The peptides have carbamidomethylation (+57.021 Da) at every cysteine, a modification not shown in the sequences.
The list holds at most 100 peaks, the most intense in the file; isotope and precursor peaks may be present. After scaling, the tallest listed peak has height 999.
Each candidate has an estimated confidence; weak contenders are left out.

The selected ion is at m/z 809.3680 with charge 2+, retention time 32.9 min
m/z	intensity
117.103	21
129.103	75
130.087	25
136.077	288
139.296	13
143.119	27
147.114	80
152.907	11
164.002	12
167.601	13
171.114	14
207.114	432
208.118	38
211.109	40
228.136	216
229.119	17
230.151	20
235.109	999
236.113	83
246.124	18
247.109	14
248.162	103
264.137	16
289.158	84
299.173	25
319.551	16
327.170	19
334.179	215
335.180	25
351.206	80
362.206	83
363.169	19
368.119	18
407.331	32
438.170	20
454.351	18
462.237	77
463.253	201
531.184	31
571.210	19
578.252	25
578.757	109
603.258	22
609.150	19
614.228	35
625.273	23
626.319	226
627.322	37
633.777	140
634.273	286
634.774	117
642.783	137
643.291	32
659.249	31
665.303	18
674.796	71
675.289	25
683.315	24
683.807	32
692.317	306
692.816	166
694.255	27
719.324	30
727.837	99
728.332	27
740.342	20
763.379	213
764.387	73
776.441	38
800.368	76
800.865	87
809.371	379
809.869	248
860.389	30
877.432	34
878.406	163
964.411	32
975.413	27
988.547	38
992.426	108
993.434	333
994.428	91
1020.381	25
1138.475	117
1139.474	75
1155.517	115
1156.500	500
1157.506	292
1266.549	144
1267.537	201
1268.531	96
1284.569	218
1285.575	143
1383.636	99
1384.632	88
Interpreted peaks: {"129.10": "y1-H2O", "130.09": "y1-NH3", "136.08": "imm. Y", "143.12": "internal AV-CO", "147.11": "y1", "171.11": "internal AV", "207.11": "a2", "208.12": "a2 isotope", "228.14": "internal VQ", "230.15": "y2-H2O", "235.11": "b2", "236.11": "b2 isotope", "248.16": "y2", "299.17": "internal AVQ", "334.18": "b3", "335.18": "b3 isotope", "362.21": "y3", "462.24": "b4", "463.25": "y4", "531.18": "internal YDN[Deamidated]H", "578.76": "y9 2+", "626.32": "y5", "627.32": "y5 isotope", "633.78": "y10-H2O 2+", "634.27": "y10-NH3 2+", "634.77": "y10-NH3 2+ isotope", "642.78": "y10 2+", "683.32": "y11-H2O 2+", "683.81": "y11-NH3 2+", "692.32": "y11 2+", "692.82": "y11 2+ isotope", "719.32": "y12-NH3 2+", "727.84": "y12 2+", "763.38": "y6", "764.39": "y6 isotope", "800.37": "prec-H2O 2+", "800.87": "prec-H2O 2+ isotope", "809.37": "prec 2+", "809.87": "prec 2+ isotope", "860.39": "y7-H2O", "878.41": "y7", "992.43": "b8", "993.43": "y8", "1156.50": "y9", "1157.51": "y9 isotope", "1266.55": "y10-H2O", "1267.54": "y10-NH3", "1268.53": "y10-NH3 isotope", "1284.57": "y10", "1285.58": "y10 isotope", "1383.64": "y11", "1384.63": "y11 isotope"}
Peptide call: YAVQYDN[Deamidated]HYTNTK (near certain)
Elemental formula: C72H100N18O25; Calculated mass: 1616.7107 Da; Error: +6.6 ppm; Backbone bonds with an ion: 12 of 12; Protein match: tRNA-dihydrouridine(20) synthase [NAD(P)+]-like (DUS2, Q9NX74); Position in protein: 270-282; Species: Homo sapiens; Precursor neutral mass: 1616.721 Da; Residues whose order the peaks leave open: none

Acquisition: Sample from Homo sapiens. The peptides come from proteins digested with trypsin. Peptides were fragmented with HCD.